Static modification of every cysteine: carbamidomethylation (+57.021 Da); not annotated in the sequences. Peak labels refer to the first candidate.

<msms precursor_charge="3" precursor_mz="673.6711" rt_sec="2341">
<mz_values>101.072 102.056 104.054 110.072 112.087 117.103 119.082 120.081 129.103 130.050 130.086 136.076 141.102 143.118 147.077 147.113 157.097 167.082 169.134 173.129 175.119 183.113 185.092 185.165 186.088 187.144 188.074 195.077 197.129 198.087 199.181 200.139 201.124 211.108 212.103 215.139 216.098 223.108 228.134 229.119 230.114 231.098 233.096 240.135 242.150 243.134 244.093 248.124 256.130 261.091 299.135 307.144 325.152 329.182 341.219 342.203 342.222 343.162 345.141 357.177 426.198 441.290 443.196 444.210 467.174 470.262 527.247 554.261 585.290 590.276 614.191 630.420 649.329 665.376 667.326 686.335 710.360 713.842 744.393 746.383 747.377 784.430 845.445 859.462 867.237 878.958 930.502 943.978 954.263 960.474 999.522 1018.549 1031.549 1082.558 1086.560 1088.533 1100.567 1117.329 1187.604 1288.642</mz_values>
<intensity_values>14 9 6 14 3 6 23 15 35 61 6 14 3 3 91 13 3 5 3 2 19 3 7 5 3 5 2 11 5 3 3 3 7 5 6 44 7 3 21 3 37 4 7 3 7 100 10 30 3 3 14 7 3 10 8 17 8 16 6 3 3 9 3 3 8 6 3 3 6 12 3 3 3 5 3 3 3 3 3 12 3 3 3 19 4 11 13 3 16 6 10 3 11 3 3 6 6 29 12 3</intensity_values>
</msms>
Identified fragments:
mz,ion
147.08,y1+
248.12,y2+
590.28,y6+
746.38,y7+
859.46,y8+
930.50,y9+
1031.55,y10+
243.13,b2+
342.20,b3+
470.26,b4+
585.29,b5+
686.34,b6+
130.05,y1-NH3+
230.11,y2-H2O+
231.10,y2-NH3+
215.14,a2+
157.10,internal-PS-CO
167.08,internal-PS-H2O
185.09,internal-PS
198.09,internal-GGT-H2O
200.14,internal-VQ-CO
201.12,internal-EV-CO
211.11,internal-EV-H2O
216.10,internal-GGT
228.13,internal-VQ
229.12,internal-EV
244.09,internal-QD
256.13,internal-PSA
343.16,internal-VQD
345.14,internal-QDT
357.18,internal-EVQ
444.21,internal-VQDT
101.07,immonium Q
102.06,immonium E
112.09,immonium R-NH3
Assignment: IEVQDTSGGTTALRPSASTQ
Assignment confidence: confident
Calculated mass: 2017.9916 Da; Precursor error: -0.1 ppm; Bonds covered: 12 of 19; Source protein: DNA damage-binding protein 1 (DDB1, Q16531); Observed mass: 2017.991 Da

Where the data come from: The sample material stems from Homo sapiens. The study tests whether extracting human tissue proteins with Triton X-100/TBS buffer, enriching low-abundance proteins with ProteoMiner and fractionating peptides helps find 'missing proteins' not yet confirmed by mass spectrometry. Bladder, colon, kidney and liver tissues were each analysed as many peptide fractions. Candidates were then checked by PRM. Conditions of this sample: material: bladder tissue; method: LC-MS/MS, Q Exactive HF. Fragmentation was carried out by HCD.